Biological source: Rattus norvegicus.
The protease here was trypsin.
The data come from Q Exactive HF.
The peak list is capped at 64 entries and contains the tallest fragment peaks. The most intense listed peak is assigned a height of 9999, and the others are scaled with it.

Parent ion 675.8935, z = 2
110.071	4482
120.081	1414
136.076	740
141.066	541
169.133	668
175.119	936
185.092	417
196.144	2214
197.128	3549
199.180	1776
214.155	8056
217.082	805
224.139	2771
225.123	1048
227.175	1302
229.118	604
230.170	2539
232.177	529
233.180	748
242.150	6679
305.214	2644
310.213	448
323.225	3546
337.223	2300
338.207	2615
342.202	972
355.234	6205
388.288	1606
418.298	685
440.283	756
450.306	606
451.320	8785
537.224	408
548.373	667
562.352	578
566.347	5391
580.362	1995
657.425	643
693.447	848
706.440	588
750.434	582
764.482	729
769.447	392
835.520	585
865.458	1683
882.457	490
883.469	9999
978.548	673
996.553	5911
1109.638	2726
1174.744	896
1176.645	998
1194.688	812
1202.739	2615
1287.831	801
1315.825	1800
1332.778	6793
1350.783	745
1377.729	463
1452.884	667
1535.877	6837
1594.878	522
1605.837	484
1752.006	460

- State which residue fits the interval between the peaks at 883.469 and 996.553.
  Observed difference: 113.084. Matching residue: leucine or isoleucine (L/I). Residue mass: 113.084.

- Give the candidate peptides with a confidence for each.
  QLLLDTTDK(tmtpro)
Probability: 0.99

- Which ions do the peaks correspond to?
  y1: 451.320
y2: 566.347
y5: 883.469
y6: 996.553
y7: 1109.638
b2: 242.150
b3: 355.234
y4-18: 750.434
y5-18: 865.458
y6-18: 978.548
b2-18: 224.139
b2-17: 225.123
b3-18: 337.223
b3-17: 338.207
b4-18: 450.306
b8-18: 882.457
a2: 214.155
prec: 1350.783
int. LL-28: 199.180
int. DT: 217.082
int. LL: 227.175
int. LD: 229.118
int. LLD: 342.202
intact tag: 305.214